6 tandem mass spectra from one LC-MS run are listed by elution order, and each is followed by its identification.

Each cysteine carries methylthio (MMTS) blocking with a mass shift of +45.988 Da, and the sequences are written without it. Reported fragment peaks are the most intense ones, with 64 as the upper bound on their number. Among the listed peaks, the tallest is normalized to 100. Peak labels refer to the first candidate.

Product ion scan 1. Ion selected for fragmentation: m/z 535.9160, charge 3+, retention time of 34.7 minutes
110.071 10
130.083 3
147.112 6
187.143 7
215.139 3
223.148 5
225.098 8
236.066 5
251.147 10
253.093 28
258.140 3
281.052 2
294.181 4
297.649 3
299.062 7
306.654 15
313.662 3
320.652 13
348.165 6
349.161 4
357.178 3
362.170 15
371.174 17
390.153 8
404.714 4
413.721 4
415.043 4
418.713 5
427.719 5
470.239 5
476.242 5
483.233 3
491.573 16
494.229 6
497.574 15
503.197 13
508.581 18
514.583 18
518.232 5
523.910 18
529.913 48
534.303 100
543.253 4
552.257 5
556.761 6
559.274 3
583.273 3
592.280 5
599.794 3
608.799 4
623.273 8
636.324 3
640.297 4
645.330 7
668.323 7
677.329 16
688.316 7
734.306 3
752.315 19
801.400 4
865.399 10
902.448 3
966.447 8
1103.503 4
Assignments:
- 110.071: Imm-H
- 147.112: y1
- 187.143: TL-CO internal
- 215.139: TL internal
- 225.098: a2
- 253.093: b2
- 320.652: b5 2+
- 362.170: b6-H2O 2+
- 371.174: b6 2+
- 390.153: b3
- 418.713: b7-H2O 2+
- 427.719: b7 2+
- 483.233: b8-H2O 2+
- 494.229: y4
- 497.574: y12 3+
- 514.583: p-CH4SO 3+
- 529.913: p-H2O 3+
- 543.253: y9-H2O 2+
- 552.257: y9 2+
- 556.761: b9 2+
- 559.274: y5-CH4SO
- 583.273: b10-H2O 2+
- 592.280: b10 2+
- 599.794: y10-H2O 2+
- 608.799: y10 2+
- 623.273: y5
- 640.297: b5
- 645.330: y11-CH4SO 2+
- 668.323: y11-H2O 2+
- 677.329: y11 2+
- 688.316: y6-CH4SO
- 734.306: y6-H2O
- 752.315: y6
- 801.400: y7-CH4SO
- 865.399: y7
- 902.448: y8-CH4SO
- 966.447: y8
- 1103.503: y9
Best hit: DHHLHTLEEAM(ox)EK (0.99)
PTMs: oxidation on M11
Share of listed intensity explained: 56%
Backbone bonds with an ion: 11 of 12
Precursor neutral mass: 1604.726 Da

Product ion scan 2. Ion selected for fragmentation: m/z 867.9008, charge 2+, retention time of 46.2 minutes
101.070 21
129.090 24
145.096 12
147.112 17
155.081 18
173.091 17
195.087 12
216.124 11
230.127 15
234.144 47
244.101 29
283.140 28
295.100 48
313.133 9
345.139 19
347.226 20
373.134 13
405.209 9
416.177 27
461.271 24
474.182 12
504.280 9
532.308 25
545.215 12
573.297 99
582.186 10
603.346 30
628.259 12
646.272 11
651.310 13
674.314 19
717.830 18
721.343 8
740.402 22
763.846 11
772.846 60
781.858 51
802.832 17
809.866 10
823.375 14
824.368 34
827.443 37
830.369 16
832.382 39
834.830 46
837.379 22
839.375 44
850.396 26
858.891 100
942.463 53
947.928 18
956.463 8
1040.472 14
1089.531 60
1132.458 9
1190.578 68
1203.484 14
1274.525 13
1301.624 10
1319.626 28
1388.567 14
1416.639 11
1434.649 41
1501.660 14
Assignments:
- 101.070: Imm-Q
- 145.096: a2
- 147.112: y1
- 155.081: b2-H2O
- 173.091: b2
- 234.144: y2
- 283.140: b3-H2O
- 345.139: TQD internal
- 347.226: y3
- 373.134: QDE internal
- 416.177: b4
- 461.271: y4
- 474.182: TQDE internal
- 532.308: y5
- 545.215: b5
- 603.346: y6
- 628.259: b6-H2O
- 646.272: b6
- 651.310: y12-H2O 2+
- 717.830: y13 2+
- 740.402: y7
- 772.846: y14-H2O 2+
- 781.858: y14 2+
- 823.375: y15-H2O 2+
- 827.443: y8
- 832.382: y15 2+
- 858.891: p-H2O 2+
- 942.463: y9
- 1089.531: y10
- 1132.458: b10
- 1190.578: y11
- 1203.484: b11
- 1274.525: b12
- 1301.624: y12-H2O
- 1319.626: y12
- 1388.567: b13
- 1416.639: y13-H2O
- 1434.649: y13
- 1501.660: b14
Best hit: ATQDETFDSHAANLSK (0.99)
PTMs: none
Share of listed intensity explained: 65%
Backbone bonds with an ion: 15 of 15
Precursor neutral mass: 1733.787 Da

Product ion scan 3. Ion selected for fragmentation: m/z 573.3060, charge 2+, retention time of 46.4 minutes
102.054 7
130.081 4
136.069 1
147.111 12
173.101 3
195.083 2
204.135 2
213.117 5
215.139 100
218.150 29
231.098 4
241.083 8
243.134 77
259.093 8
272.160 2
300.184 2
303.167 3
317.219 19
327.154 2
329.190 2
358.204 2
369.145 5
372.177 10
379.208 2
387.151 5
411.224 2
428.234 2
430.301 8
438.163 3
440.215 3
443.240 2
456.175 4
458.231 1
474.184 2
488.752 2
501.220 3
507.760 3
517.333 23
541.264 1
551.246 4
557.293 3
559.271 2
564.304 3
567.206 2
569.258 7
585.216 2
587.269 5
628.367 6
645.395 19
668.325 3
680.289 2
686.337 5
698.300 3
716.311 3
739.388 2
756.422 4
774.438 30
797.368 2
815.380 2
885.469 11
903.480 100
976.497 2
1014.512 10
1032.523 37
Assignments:
- 102.054: Imm-E
- 147.111: y1
- 215.139: a2
- 218.150: y2
- 231.098: EE-CO internal
- 241.083: EE-H2O internal
- 243.134: b2
- 259.093: EE internal
- 317.219: y3
- 372.177: b3
- 379.208: y7-NH3 2+
- 387.151: EEQ internal
- 430.301: y4
- 443.240: y8-H2O 2+
- 474.184: EEQS internal
- 501.220: b4
- 507.760: y9-H2O 2+
- 517.333: y5
- 564.304: p-H2O 2+
- 628.367: y6-NH3
- 645.395: y6
- 698.300: b6-H2O
- 716.311: b6
- 756.422: y7-H2O
- 774.438: y7
- 885.469: y8-H2O
- 903.480: y8
- 1014.512: y9-H2O
- 1032.523: y9
Best hit: LEEEQSLVAK (0.99)
PTMs: none
Share of listed intensity explained: 85%
Backbone bonds with an ion: 9 of 9
Precursor neutral mass: 1144.597 Da

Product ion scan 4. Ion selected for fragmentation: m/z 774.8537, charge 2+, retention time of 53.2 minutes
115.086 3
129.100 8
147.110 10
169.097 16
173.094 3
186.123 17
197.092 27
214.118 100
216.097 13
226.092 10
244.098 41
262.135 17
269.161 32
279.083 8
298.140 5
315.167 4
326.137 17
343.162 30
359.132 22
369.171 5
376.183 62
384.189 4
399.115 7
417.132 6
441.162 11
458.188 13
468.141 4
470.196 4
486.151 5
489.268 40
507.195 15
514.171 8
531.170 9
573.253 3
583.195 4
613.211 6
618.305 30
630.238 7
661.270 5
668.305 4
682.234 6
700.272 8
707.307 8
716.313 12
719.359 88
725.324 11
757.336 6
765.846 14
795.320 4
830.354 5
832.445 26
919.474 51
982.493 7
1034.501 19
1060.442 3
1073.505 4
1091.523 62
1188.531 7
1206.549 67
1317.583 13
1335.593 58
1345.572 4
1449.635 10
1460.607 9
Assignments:
- 186.123: a2
- 197.092: b2-NH3
- 214.118: b2
- 315.167: a3
- 326.137: b3-NH3
- 343.162: b3
- 376.183: y3
- 441.162: b4-NH3
- 458.188: b4
- 489.268: y4
- 613.211: b6-NH3
- 618.305: y5
- 630.238: b6
- 668.305: y12 2+
- 716.313: y13-H2O 2+
- 719.359: y6
- 725.324: y13 2+
- 765.846: p-H2O 2+
- 830.354: b8
- 832.445: y7
- 919.474: y8
- 1034.501: y9
- 1060.442: b10
- 1073.505: y10-H2O
- 1091.523: y10
- 1188.531: y11-H2O
- 1206.549: y11
- 1317.583: y12-H2O
- 1335.593: y12
- 1449.635: y13
Best hit: VNEDGDSITEINDK (0.99)
PTMs: none
Share of listed intensity explained: 72%
Backbone bonds with an ion: 11 of 13
Precursor neutral mass: 1547.693 Da

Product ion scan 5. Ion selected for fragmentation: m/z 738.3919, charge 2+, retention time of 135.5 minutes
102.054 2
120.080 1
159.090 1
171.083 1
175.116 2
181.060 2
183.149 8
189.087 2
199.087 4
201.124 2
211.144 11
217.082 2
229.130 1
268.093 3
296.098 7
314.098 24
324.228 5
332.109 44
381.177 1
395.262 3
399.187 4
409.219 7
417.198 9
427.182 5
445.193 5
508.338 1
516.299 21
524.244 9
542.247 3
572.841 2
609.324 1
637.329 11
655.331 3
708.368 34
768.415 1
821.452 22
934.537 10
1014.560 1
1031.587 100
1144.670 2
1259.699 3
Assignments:
- 102.054: a1
- 120.080: Imm-F
- 183.149: LP-CO internal
- 189.087: a2
- 211.144: LP internal
- 217.082: b2
- 314.098: b3-H2O
- 324.228: LPL internal
- 332.109: b3
- 395.262: PLIA internal
- 409.219: y3
- 417.198: a4
- 427.182: b4-H2O
- 445.193: b4
- 516.299: y9 2+
- 524.244: y4
- 542.247: b5
- 572.841: y10 2+
- 637.329: y5
- 655.331: b6
- 708.368: y6
- 768.415: b7
- 821.452: y7
- 934.537: y8
- 1014.560: y9-NH3
- 1031.587: y9
- 1144.670: y10
- 1259.699: y11
Best hit: ESDLPLIAIDSFR (0.99)
PTMs: none
Share of listed intensity explained: 92%
Backbone bonds with an ion: 9 of 12
Precursor neutral mass: 1474.769 Da

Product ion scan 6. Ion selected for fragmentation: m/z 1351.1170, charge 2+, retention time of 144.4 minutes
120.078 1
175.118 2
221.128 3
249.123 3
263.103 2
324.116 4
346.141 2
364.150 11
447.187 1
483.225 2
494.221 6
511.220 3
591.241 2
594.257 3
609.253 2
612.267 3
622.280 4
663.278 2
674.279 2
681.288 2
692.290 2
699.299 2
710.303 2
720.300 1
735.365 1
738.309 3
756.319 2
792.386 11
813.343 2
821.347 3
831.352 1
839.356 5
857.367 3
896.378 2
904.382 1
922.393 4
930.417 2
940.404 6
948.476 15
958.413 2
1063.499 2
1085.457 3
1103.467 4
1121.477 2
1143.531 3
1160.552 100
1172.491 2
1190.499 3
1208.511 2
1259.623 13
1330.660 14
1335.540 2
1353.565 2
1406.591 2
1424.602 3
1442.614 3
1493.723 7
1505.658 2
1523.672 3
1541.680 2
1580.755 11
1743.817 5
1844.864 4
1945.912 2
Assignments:
- 120.078: Imm-F
- 175.118: y1
- 221.128: a2
- 249.123: b2
- 263.103: FD internal
- 324.116: y2
- 346.141: b3-H2O
- 364.150: b3
- 483.225: a4
- 494.221: y4
- 511.220: b4
- 594.257: b5-H2O
- 612.267: b5
- 622.280: y5
- 681.288: b6-H2O
- 699.299: b6
- 735.365: y6
- 738.309: b7-H2O
- 756.319: b7
- 792.386: y7
- 839.356: b8-H2O
- 857.367: b8
- 930.417: a9
- 940.404: b9-H2O
- 948.476: y9
- 958.413: b9
- 1063.499: y10
- 1103.467: b10-H2O
- 1121.477: b10
- 1143.531: y11-NH3
- 1160.552: y11
- 1190.499: b11-H2O
- 1208.511: b11
- 1259.623: y12
- 1330.660: y13
- 1353.565: b12-H2O
- 1424.602: b13-H2O
- 1442.614: b13
- 1493.723: y14
- 1523.672: b14-H2O
- 1541.680: b14
- 1580.755: y15
- 1743.817: y16
- 1844.864: y17
- 1945.912: y18
Best hit: TFDFTSGTTYSYAVPDGVGLQGICR (0.99)
PTMs: only the fixed ones
Share of listed intensity explained: 89%
Backbone bonds with an ion: 21 of 24
Precursor neutral mass: 2700.219 Da

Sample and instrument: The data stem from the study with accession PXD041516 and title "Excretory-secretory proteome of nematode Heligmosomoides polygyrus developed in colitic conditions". The sample was obtained from Heligmosomoides polygyrus bakeri. L4 larvae collected 6 days post infection, cultured in vitro by sex; excretory-secretory proteins trypsin digested; LC-MS/MS on LTQ Orbitrap Elite (HCD); Mascot search against NCBInr Nematoda. The sample: material: excretory-secretory products; time: L4 stage (6 days post infection). The peptides come from proteins digested with trypsin. MS used: LTQ Orbitrap Elite.